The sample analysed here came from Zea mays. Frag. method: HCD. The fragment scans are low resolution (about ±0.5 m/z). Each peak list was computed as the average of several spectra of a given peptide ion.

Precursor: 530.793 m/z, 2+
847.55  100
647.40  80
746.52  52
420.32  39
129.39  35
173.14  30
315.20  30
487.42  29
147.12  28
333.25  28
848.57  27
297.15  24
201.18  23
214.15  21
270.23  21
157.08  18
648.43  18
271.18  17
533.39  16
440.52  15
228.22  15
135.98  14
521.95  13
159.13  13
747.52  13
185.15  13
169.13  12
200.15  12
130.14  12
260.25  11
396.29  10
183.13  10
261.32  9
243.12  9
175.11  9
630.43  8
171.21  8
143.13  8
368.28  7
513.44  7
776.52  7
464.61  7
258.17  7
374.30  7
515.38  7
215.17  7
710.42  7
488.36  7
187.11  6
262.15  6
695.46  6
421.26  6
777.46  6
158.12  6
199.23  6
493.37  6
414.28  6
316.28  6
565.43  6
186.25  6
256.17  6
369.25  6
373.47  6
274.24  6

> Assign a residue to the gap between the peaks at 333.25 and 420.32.
The peaks are 87.07 apart, matching serine (S) with residue mass 87.03.

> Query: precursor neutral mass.
With 1.00728 as the proton mass, (m/z − 1.00728) × 2 = 1059.571 Da.

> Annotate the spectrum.
| m/z | ion |
|---|---|
| 147.12 | y1 |
| 333.25 | y2 |
| 420.32 | y3 |
| 533.39 | y4 |
| 647.40 | y5 |
| 746.52 | y6 |
| 847.55 | y7 |
| 214.15 | b3 |
| 315.20 | b4 |
| 414.28 | b5 |
| 515.38 | y4-H2O |
| 630.43 | y5-NH3 |
| 297.15 | b4-H2O |
| 396.29 | b5-H2O |
| 710.42 | b8-H2O |
| 521.95 | precursor-H2O++ |
| 159.13 | W immonium |
| 421.26 | y3 M+1 |
| 648.43 | y5 M+1 |
| 747.52 | y6 M+1 |
| 848.57 | y7 M+1 |

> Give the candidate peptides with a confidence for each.
GGVTVNISWK (confident, 99%)

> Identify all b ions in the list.
b3, b4 and b5.

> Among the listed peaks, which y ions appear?
y1, y2, y3, y4, y5, y6 and y7.

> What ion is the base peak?
m/z 847.55 corresponds to y7, i.e. the last 7 residues (TVNISWK), charge 1+.

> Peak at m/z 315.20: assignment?
The ion at m/z 315.20 is b4, corresponding to the first 4 residues (GGVT), charge 1+.